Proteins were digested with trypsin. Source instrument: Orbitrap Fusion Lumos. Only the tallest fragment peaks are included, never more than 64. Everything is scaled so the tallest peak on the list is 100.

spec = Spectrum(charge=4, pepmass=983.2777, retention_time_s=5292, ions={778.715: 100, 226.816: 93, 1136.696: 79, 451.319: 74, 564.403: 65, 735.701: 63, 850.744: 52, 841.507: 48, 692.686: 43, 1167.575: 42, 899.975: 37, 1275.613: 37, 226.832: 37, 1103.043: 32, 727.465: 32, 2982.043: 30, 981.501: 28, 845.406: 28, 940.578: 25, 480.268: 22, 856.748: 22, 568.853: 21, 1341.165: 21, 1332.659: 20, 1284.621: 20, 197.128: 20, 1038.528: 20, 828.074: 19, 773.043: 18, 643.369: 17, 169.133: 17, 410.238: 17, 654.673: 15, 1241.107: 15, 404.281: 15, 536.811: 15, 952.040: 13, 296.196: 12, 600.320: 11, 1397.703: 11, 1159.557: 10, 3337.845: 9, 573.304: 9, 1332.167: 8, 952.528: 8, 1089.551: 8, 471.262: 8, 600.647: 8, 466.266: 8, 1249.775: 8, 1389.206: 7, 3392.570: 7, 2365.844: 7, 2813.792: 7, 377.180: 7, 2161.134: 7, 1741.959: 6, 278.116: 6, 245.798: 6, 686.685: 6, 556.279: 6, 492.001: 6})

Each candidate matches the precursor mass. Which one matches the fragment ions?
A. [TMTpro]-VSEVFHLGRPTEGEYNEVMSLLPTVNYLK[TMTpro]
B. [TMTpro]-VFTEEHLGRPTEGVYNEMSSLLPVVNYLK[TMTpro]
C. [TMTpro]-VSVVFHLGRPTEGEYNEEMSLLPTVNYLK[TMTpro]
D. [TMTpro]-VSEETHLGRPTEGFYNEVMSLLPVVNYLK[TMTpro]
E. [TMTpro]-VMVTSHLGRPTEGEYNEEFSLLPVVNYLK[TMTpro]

Choice E, [TMTpro]-VMVTSHLGRPTEGEYNEEFSLLPVVNYLK[TMTpro]. Count the b and y ions that match: 6 for A, 14 for B, 6 for C, 14 for D and 27 for E.

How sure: 99%
Peak labels: 169.133 internal PV-28, 197.128 internal PV, 296.196 internal PVV, 377.180 internal VNY, 404.281 b1, 410.238 internal PVVN, 451.319 y1, 471.262 b6-18^2, 480.268 b6^2, 536.811 b7^2, 564.403 y2, 568.853 y7^2, 573.304 internal PVVNY, 600.320 b14^3, 643.369 b9^2, 654.673 b15^3, 692.686 b16^3, 727.465 y3, 735.701 b17^3, 778.715 b18^3, 841.507 y4, 856.748 b20^3, 899.975 b14^2, 940.578 y5, 981.501 b15^2, 1038.528 b16^2, 1103.043 b17^2, 1136.696 y7, 1167.575 b18^2, 1241.107 b19^2, 1249.775 y8, 1275.613 b20-18^2, 1284.621 b20^2, 1332.167 b21-18^2, 1332.659 b21-17^2, 1341.165 b21^2, 1397.703 b22^2